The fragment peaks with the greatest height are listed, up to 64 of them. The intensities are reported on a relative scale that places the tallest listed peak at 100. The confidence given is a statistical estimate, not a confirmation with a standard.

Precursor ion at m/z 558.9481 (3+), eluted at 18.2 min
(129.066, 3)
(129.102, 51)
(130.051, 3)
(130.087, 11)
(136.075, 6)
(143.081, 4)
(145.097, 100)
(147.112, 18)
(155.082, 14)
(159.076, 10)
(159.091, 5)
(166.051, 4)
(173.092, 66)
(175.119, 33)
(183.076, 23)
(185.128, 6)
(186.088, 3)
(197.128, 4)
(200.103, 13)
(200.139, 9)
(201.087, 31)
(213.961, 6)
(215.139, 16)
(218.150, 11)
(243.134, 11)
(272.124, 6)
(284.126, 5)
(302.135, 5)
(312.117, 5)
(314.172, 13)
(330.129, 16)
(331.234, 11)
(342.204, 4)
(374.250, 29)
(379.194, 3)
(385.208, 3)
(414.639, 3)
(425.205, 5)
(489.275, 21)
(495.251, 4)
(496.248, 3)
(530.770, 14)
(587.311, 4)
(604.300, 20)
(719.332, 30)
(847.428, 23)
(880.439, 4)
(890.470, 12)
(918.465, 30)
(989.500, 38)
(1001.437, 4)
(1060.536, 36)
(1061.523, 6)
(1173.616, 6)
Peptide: TAEAELAAAKDDS(+27.99)AKR - 0.75 / TAEAELAAAKDDSAK(+27.99)R - 0.15
The site of the modification is ambiguous.
Assigned peaks, assuming the first: 143.081 internal AA | 145.097 a2+ | 155.082 b2-H2O+ | 173.092 b2+ | 175.119 y1+ | 183.076 internal AE-H2O | 185.128 internal LA | 200.139 internal AK | 201.087 internal AE | 215.139 internal EL-CO | 243.134 internal EL | 272.124 internal AEA | 284.126 b3-H2O+ | 302.135 b3+ | 312.117 internal EAE-H2O | 314.172 internal AEL | 330.129 internal EAE | 374.250 y3+ | 385.208 internal AELA | 489.275 y4+ | 495.251 y9++ | 530.770 y10++ | 587.311 y11++ | 604.300 y5+ | 719.332 y6+ | 847.428 y7+ | 918.465 y8+ | 989.500 y9+ | 1060.536 y10+ | 1173.616 y11+

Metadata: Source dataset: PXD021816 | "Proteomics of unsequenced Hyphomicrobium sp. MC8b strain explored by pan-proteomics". In terms of species, the sample is from Hyphomicrobium sp. MC8b. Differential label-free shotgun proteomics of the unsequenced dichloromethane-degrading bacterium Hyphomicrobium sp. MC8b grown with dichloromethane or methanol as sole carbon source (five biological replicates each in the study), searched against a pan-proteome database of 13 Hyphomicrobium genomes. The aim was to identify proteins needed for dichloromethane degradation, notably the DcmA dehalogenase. Cell pellets lysed in LDS buffer with bead beating; short SDS-PAGE, single gel band in-gel trypsin digestion; nanoLC C18 90-min gradient on Q Exactive HF, Top20 data-dependent HCD, label-free quantification. Conditions of this sample: strain: MC8b; material: cells; medium: mineral minimal medium; time: exponential phase; genome: PRJEB40967. Protease: trypsin. Mass spectrometer: Q Exactive HF.